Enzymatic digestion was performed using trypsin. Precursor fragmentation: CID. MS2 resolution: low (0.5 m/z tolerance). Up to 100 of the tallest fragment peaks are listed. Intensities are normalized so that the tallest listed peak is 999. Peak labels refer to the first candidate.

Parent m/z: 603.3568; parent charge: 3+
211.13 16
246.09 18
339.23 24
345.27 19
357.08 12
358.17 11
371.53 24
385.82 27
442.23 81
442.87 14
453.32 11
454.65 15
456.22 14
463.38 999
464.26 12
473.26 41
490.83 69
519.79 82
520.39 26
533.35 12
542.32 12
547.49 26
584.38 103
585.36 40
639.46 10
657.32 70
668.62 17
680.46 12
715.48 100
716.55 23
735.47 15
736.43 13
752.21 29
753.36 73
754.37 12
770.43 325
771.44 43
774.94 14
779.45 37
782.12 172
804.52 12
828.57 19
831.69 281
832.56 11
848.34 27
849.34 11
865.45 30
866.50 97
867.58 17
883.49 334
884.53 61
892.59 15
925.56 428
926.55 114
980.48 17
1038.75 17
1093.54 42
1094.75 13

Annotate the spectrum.
473.26 = y_4; 715.48 = y_6 +LE; 925.56 = y_8 +PL; 463.38 = y_8++; 519.79 = y_9++ +L; 657.32 = b_6; 770.43 = b_7 +I; 883.49 = b_8 +L; 442.23 = b_8++; 490.83 = b_9++ +P; 1093.54 = b_10 +L; 547.49 = b_10++; 782.12 = b_14++; 831.69 = b_15++ +V; 584.38 = y_5-H2O; 753.36 = b_7-NH3; 865.45 = b_8-H2O; 866.50 = b_8-NH3; 716.55 = y_6 iso1; 754.37 = b_7-NH3 iso1; 771.44 = b_7 iso1; 867.58 = b_8-NH3 iso1; 884.53 = b_8 iso1; 926.55 = y_8 iso1

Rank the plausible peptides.
ISNINDILPLLEQVVK
Est. probability: 0.99

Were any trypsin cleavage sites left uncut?
Missed cleavages: none.